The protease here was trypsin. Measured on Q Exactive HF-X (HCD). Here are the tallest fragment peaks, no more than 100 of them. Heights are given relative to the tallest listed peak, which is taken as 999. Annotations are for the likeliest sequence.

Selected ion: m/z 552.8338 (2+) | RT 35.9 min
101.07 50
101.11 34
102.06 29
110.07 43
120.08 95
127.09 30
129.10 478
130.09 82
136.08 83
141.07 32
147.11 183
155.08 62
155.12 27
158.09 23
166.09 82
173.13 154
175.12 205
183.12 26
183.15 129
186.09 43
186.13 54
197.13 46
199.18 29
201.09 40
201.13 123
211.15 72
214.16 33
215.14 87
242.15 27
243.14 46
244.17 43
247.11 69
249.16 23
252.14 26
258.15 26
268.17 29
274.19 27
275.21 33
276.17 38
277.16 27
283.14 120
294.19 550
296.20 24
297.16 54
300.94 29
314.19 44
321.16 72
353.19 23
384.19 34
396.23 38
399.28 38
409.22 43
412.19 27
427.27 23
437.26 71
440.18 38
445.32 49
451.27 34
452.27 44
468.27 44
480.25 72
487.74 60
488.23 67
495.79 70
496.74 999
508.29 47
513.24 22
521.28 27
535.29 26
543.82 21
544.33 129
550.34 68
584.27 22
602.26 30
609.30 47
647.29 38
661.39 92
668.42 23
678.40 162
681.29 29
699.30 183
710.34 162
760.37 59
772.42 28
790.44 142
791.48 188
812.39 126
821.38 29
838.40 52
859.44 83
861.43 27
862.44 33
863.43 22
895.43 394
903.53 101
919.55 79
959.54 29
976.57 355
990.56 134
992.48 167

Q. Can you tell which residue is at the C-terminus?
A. Residue: arginine (R).

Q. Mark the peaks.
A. {"175.12": "y1 +R", "274.19": "y2 +V", "437.26": "y3 +Y", "550.34": "y4 +I", "678.40": "y5 +Q", "791.48": "y6 +I", "919.55": "y7 +Q", "976.57": "y8 +G", "186.13": "b2 +KG", "314.19": "b3 +Q", "427.27": "b4 +I", "668.42": "b6 +QI", "158.09": "y1-NH3", "959.54": "y8-NH3", "297.16": "b3-NH3", "101.11": "a1", "399.28": "a4", "544.33": "p-NH3(2+)", "101.07": "Imm-Q", "136.08": "Imm-Y"}

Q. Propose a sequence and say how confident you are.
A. {"KGQIQIYVR": "90%"}
Further peaks fit a co-eluting peptide: LPGQTEADFK, 2+, precursor 553.29. Ions: y1 147.11, b2 211.15, b3 268.17, y2 294.19, b4 396.23, y3 409.22, y4 480.25, y5 609.30, y6 710.34, b8 812.39, y8 895.43, y9 992.48